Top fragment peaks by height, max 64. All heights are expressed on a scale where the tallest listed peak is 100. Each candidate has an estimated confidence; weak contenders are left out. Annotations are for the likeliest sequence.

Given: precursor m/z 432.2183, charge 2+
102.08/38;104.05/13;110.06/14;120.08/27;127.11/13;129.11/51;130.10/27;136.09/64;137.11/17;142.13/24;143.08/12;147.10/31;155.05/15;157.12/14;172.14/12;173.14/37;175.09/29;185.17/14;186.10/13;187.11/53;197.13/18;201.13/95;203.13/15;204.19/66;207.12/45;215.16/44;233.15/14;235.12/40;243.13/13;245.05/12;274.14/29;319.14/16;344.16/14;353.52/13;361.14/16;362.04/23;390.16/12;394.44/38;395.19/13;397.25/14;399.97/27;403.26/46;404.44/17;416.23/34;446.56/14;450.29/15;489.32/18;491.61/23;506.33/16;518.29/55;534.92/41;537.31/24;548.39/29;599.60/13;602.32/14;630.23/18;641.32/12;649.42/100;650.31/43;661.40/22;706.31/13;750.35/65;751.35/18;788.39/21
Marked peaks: 175.09 [y1], 274.14 [y2], 403.26 [y3], 518.29 [y4], 649.42 [y5], 750.35 [y6], 215.16 [b2], 157.12 [y1-H2O], 197.13 [b2-H2O], 187.11 [a2], 104.05 [M immonium], 404.44 [y3 iso1], 650.31 [y5 iso1], 751.35 [y6 iso1]
Top hit: ITMDEVR
Probability correct: 0.99
Modified residues: none | Chemical formula: C35H62N10O13S | Mass error: +0.2 ppm | Intensity explained: 31% | Organism: Ruminiclostridium cellulolyticum | Precursor neutral mass: 862.422 Da

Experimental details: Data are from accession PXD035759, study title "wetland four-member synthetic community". Experimental condition: organism: Ruminiclostridium cellulolyticum + Desulfovibrio vulgaris + Methanospirillum hungatei + Methanosaeta concilii; strain: H10 + Hildenborough + JF-1 + GP6; material: cells (quad-culture cell pellet); medium: modified VM medium with 10 g/L cellulose. The protein sample was treated with trypsin for digestion. Note that the data were acquired on LTQ Orbitrap Elite with HCD fragmentation. The fragment scans are low resolution (about ±0.5 m/z).